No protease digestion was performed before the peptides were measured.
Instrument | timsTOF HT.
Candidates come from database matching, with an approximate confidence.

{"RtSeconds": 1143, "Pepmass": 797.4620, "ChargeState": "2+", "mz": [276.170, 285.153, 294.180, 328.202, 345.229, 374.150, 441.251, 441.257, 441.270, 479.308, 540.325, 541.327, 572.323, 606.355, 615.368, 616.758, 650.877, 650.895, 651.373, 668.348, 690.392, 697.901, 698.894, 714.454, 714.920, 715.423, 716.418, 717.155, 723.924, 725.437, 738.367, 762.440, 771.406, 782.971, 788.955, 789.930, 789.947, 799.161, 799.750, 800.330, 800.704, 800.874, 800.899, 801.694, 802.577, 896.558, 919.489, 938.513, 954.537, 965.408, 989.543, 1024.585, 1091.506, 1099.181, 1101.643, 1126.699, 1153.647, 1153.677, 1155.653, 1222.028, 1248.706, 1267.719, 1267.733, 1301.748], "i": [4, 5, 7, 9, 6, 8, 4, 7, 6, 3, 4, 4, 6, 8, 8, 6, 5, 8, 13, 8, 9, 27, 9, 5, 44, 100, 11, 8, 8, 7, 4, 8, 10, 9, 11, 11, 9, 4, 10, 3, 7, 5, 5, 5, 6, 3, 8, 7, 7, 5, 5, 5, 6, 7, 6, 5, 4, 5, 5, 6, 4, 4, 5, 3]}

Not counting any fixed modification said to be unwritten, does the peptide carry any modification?
None to report.

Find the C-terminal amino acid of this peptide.
It is phenylalanine (F).

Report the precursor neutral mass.
From (m/z − 1.00728) × 2 we get 1592.909 Da.

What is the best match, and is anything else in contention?
* AKQIEEARKVFKF (99%)

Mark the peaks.
294.180 [y2], 441.251 [y3], 540.325 [y4], 1024.585 [y8], 1153.647 [y9], 697.901 [y11²⁺], 328.202 [b3], 1153.677 [b10], 650.877 [b11²⁺], 714.920 [b12²⁺], 276.170 [y2-H2O], 1248.706 [y10-H2O], 788.955 [prec-NH3²⁺]

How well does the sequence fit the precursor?
Since the calculated m/z is 797.4592, the error works out to +3.5 ppm.

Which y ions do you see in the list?
y2, y3, y4, y8, y9 and y11.

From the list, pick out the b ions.
b3, b10, b11 and b12.

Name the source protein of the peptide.
Glutathione S-transferase A2 (Gsta2, P10648), residues 210 to 222.